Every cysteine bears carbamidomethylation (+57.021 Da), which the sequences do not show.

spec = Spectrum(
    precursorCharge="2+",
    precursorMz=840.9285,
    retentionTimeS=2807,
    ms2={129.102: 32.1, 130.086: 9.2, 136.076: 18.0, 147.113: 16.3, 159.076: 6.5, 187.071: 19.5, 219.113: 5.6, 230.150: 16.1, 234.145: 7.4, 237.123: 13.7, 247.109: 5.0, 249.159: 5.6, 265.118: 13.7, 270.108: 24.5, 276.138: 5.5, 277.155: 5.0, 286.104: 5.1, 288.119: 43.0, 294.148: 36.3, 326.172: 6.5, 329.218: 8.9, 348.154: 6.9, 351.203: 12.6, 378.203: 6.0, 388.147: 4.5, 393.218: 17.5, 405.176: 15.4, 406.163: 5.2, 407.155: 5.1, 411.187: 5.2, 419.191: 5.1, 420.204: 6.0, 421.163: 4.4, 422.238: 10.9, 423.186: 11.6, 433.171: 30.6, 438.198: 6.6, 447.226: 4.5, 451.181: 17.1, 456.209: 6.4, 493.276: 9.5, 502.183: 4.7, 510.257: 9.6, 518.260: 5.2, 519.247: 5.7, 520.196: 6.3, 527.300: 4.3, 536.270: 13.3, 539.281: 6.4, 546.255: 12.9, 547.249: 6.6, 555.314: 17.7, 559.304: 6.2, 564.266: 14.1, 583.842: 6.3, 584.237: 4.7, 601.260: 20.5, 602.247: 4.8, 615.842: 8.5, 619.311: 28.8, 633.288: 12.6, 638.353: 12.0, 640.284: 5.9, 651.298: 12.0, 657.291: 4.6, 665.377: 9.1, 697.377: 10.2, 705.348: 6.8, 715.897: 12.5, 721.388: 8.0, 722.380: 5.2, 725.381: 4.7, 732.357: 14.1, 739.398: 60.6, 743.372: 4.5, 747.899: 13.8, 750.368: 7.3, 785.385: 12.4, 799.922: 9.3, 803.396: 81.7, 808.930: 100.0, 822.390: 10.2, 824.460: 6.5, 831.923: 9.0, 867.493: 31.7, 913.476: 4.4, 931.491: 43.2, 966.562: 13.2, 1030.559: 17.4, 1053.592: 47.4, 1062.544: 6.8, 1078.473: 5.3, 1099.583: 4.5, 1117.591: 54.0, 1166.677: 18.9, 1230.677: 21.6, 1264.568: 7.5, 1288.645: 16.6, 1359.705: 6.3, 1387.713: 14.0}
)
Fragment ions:
ion	m/z
prec-CH4SO++	808.930
y7	803.396
y7-CH4SO	739.398
y10	1117.591
y10-CH4SO	1053.592
y8	931.491
b3	288.119
y2	294.148
y1-H2O	129.102
y8-CH4SO	867.493
b4-H2O	433.171
y5	619.311
b3-H2O	270.108
y11	1230.677
b2	187.071
y11-CH4SO	1166.677
Y immonium	136.076
y5-CH4SO	555.314
y3	393.218
y9	1030.559
b4	451.181
b12	1288.645
y1	147.113
y2-CH4SO	230.150
b5	564.266
b7-H2O	732.357
b13	1387.713
y13++	747.899
internal TY	265.118
internal TY-CO	237.123
a5	536.270
y9-CH4SO	966.562
b5-H2O	546.255
b6-H2O	633.288
y13-CH4SO++	715.897
y7-H2O	785.385
b6	651.298
a4	423.186
y12++	697.377
internal PSPEV	510.257
y1-NH3	130.086
y12-CH4SO++	665.377
prec-H2O++	831.923
y3-CH4SO	329.218
y11++	615.842
b7	750.368
b10	1062.544
a2	159.076
internal PEV	326.172
y11-CH4SO++	583.842
y10++	559.304
internal TYL	378.203
internal YL-CO	249.159
y2-H2O	276.138
internal PSPE	411.187
internal VM[Oxidation]	247.109
internal YL	277.155
internal PSPEVM[Oxidation]	657.291
y10-H2O	1099.583
y8-H2O	913.476
y10-CH4SO++	527.300
Candidates:
  GETYLSVKPSPEVM[Oxidation]K, high
Elemental formula: C74H121N17O25S; Error: -0.9 ppm; Bonds covered: 11 of 14; Protein: Fructan beta-(2,6)-fructosidase (sacC, D8DUL1); Residues: 440-454; Protein's organism: Segatella baroniae; Observed mass: 1679.842 Da

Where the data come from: Sample species: Segatella baroniae B14. The sample: strain: B14; material: cells; medium: M2-B. The protease here was trypsin. Recorded with HCD fragmentation (instrument: Q Exactive HF).